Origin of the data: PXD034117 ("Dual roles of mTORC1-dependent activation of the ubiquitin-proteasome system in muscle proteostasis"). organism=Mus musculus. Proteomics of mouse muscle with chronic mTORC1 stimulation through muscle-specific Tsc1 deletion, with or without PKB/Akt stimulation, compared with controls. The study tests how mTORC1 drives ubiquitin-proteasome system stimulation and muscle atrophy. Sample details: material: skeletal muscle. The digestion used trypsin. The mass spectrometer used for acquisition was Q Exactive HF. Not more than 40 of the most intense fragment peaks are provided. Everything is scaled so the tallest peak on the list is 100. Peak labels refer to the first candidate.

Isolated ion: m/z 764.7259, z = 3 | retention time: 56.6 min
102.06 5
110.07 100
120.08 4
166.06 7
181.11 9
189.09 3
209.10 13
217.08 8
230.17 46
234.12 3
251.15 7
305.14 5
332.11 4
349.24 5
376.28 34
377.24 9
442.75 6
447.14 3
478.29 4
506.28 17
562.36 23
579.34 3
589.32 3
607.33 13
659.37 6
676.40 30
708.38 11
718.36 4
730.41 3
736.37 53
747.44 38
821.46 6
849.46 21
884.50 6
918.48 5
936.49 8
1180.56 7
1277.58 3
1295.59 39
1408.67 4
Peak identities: 376.28 y1 +K(tmt); 562.36 y2 +W; 676.40 y3 +N; 747.44 y4 +A; 884.50 y5 +H; 442.75 y5++; 377.24 b1 +(tmt)-F; 506.28 b2 +E; 607.33 b3 +T; 736.37 b4 +E; 849.46 b5 +I; 936.49 b6 +S; 1180.56 b8 +ED; 1295.59 b9 +D; 1408.67 b10 +I; 659.37 y3-NH3; 730.41 y4-NH3; 589.32 b3-H2O; 718.36 b4-H2O; 918.48 b6-H2O; 1277.58 b9-H2O; 349.24 a1; 478.29 a2; 579.34 a3; 708.38 a4; 821.46 a5; 181.11 int HA-CO; 189.09 int SE-CO; 209.10 int HA; 217.08 int SE; 251.15 int IH; 332.11 int SED; 447.14 int SEDD; 102.06 immonium E; 110.07 immonium H; 120.08 immonium F; 230.17 whole tag
First choice: (tmt)-FETEISEDDIHANWK(tmt)
Match confidence: very strong
Calculated mass: 2291.1476 Da | Precursor mass error: +3.6 ppm | Matched intensity: 97% | Bonds covered: 13 of 14 | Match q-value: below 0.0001 | Observed mass: 2291.156 Da